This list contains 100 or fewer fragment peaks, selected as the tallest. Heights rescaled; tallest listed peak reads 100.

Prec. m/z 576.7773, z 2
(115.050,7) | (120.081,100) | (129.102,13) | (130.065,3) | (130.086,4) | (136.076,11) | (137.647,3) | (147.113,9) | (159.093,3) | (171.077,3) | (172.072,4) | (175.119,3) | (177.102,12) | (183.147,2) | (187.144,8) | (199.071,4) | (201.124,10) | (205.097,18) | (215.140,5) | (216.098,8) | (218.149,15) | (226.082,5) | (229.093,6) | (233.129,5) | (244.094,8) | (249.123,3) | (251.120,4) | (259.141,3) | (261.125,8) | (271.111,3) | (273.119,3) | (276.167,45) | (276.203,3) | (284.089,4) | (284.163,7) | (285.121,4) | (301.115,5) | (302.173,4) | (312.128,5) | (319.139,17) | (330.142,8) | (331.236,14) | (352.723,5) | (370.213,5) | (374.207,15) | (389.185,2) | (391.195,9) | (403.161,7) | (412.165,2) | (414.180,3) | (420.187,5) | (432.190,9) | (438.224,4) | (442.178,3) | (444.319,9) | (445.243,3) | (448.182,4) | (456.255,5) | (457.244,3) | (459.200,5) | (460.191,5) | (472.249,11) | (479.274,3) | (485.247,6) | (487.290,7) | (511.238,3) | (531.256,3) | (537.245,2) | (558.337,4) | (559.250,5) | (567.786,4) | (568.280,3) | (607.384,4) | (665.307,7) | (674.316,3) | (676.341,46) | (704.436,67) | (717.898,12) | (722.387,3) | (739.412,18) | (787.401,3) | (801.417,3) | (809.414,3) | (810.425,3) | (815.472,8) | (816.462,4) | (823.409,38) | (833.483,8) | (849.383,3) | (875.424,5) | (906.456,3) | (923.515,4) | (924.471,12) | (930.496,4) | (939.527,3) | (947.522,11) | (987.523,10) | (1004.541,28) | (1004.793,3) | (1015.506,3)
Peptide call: GGNTFVWDTR [high, 99%]
Mods: none; Precursor error: +3.5 ppm; Observed mass: 1151.540 Da
Explained peaks: b2+ at 115.050 | Imm-F at 120.081 | Imm-W at 159.093 | y1+ at 175.119 | b3+ at 229.093 | y2-NH3+ at 259.141 | int. GNT at 273.119 | y2+ at 276.167 | b4-H2O+ at 312.128 | b4+ at 330.142 | y3+ at 391.195 | int. WDT at 403.161 | int. GNTF at 420.187 | b5-H2O+ at 459.200 | y8-NH3++ at 511.238 | b6-NH3+ at 559.250 | y5+ at 676.341 | y6+ at 823.409 | y7-H2O+ at 906.456

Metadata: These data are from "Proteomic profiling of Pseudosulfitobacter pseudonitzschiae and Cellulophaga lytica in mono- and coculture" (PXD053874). Species in the dataset: Cellulophaga lytica and Pseudosulfitobacter pseudonitzschiae. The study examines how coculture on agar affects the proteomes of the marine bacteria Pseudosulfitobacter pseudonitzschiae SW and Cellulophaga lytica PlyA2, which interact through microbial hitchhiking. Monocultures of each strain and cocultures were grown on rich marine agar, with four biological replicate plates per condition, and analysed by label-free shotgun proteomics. Sample details: material: cells from agar colonies; medium: RMAR agar (1.2% agar). Digestion protease: trypsin. Measured on Orbitrap Exploris 480 (HCD).